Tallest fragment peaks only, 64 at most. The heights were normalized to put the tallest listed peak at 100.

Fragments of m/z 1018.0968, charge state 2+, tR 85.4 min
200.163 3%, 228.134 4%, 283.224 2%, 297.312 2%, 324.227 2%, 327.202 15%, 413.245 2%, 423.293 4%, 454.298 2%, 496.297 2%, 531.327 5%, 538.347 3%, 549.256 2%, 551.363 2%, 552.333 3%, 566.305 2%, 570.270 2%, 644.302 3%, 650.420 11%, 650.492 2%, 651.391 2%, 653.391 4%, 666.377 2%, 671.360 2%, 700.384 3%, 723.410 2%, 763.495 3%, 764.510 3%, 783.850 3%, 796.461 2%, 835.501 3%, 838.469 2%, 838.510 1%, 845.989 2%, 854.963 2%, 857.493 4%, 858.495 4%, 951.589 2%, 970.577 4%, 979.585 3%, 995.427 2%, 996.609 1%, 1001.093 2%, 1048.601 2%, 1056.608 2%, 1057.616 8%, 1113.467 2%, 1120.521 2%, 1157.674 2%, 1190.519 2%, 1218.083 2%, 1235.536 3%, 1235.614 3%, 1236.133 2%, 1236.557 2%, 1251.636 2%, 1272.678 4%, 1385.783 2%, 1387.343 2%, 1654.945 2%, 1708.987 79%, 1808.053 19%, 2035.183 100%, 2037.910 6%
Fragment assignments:
m/z 531.327: y4
m/z 1157.674: y10
m/z 1385.783: y12 +LD
m/z 1708.987: y15 +PLL
m/z 1808.053: y16 +V
m/z 228.134: b2 +NI
m/z 327.202: b3 +V
m/z 650.420: b6 +PLL
m/z 763.495: b7 +L
m/z 979.585: b9 +DT
m/z 845.989: y15-H2O++
m/z 324.227: int. PLL
m/z 423.293: int. IVPL
m/z 552.333: int. PLLLD
Sequence: NIVPLLLDTVIAIEDKLR 0.90
Modifications: none
Elemental formula: C93H163N23O27
Precursor mass error: -14.6 ppm
Matched intensity: 41%
Order not shown by the fragments: N1-I2, P4-L6, V10-E14, D15-R18

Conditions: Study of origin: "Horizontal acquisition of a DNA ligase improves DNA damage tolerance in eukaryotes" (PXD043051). The analysed material came from Adineta vaga. Recorded for this sample: material: whole animal soluble protein extract. Proteolysis was carried out with trypsin. The instrument in this experiment was timsTOF Pro.